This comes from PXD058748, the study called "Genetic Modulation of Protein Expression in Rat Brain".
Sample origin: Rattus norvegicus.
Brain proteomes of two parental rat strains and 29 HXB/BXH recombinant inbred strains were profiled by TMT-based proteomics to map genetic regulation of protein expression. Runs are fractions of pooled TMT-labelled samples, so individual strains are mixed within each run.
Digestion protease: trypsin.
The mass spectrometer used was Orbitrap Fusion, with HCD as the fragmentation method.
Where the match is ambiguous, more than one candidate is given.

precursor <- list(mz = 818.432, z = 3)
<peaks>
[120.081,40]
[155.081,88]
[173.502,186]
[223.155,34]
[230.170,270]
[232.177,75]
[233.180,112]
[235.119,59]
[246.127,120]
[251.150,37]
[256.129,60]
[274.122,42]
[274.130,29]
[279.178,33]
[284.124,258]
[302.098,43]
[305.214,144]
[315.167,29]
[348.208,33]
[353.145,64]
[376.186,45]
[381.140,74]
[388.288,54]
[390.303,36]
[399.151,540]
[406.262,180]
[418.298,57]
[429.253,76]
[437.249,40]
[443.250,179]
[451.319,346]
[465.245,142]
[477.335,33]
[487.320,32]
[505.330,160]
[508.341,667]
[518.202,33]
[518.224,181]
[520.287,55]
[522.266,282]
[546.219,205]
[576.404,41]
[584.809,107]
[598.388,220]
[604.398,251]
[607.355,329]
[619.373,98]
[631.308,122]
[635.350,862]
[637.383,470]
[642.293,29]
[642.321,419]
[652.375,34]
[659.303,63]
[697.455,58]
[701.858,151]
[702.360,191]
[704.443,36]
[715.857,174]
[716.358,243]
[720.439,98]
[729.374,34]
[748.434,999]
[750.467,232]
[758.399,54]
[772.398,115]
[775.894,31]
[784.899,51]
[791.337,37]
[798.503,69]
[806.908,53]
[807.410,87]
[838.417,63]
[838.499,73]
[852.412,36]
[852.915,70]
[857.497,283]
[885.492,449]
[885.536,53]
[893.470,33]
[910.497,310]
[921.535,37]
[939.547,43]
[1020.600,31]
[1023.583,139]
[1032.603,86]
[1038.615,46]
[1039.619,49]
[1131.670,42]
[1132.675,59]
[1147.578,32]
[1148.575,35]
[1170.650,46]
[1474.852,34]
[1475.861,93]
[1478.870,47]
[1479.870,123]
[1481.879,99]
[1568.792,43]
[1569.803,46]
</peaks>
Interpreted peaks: 748.43 [b4], 635.35 [b3], 508.34 [y2], 399.15 [internal-PGED], 637.38 [y3], 885.49 [b5], 642.32 [b9++], 451.32 [y1], 607.36 [a3], 910.50 [y5], 857.50 [a5], 522.27 [b2], 284.12 [internal-PGE], 716.36 [b10++ isotope], 750.47 [y4], 546.22 [internal-PGEDF], 443.25 [b5++], 715.86 [b10++], 305.21 [whole tag], 465.25 [b1], 1023.58 [y6], 246.13 [internal-LC(cam)-CO], 772.40 [b11++], 584.81 [b8++], 619.37 [y3-H2O], 720.44 [a4], 155.08 [internal-PG], 852.92 [b12++ isotope], 659.30 [internal-PGEDFL], 235.12 [internal-HP], 520.29 [b7++], 784.90 [y11++], 1569.80 [y11 isotope], 1170.65 [y7], 376.19 [internal-DFL], 302.10 [internal-GED], 1568.79 [y11], 274.12 [internal-LC(cam)], 437.25 [a1], 120.08 [immonium F], 251.15 [internal-IH], 852.41 [b12++], 223.16 [internal-IH-CO], 893.47 [y5-NH3], 775.89 [y11-H2O++]
Peptide candidates:
1. (tmtpro)-C(cam)GIIHPGEDFLC(cam)LEGK(tmtpro): 0.50
2. (tmtpro)-C(cam)GILHPGEDFLC(cam)LEGK(tmtpro): 0.50
Leucine and isoleucine cannot be told apart here.
Precursor neutral mass: 2452.274 Da